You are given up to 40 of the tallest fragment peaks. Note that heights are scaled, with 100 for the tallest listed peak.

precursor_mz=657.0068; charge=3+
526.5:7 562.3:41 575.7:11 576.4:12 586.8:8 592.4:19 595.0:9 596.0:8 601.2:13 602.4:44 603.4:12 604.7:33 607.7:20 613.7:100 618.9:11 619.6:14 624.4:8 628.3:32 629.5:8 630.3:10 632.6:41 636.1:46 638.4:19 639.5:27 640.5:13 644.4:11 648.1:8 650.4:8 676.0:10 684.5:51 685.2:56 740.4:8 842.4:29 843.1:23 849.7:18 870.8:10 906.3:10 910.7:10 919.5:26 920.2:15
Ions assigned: 628.3 y5, 636.1 y10++, 684.5 y11++, 849.7 y14++, 906.3 y15++, 604.7 y15+++, 602.4 b6, 919.5 b16++, 613.7 b11++ or b16+++, 603.4 b6 iso1, 629.5 y5 iso1
Suggested sequence: SALSKDPNEKRDHM[Oxidation]VLL (confidence 90%)
Chemical formula: C83H141N25O28S; Intensity explained: 44%; Cleavages seen: 6 of 16; Taxon: Aequorea victoria; Cleavage: one end was not made by the enzyme

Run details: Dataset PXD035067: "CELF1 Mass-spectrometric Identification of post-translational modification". The analysed material came from Homo sapiens. GFP-trap immunoprecipitation of GFP-CELF1, SDS-PAGE gel excision (50-120 kDa), trypsin or chymotrypsin digestion; nano-LC C18 45 min gradient, Orbitrap Fusion Lumos DDA top 30, CID ion trap MS/MS; Mascot search with phospho and GlyGly modifications. Conditions of this sample: strain: MCF-10A; material: cells, GFP-CELF1 immunoprecipitate gel band; genotype: overexpression of GFP-tagged wild-type CELF1; extract: chymotrypsin digest. The digest was prepared with chymotrypsin. Acquired on Orbitrap Fusion Lumos with CID. Fragment tolerance: 0.5 m/z.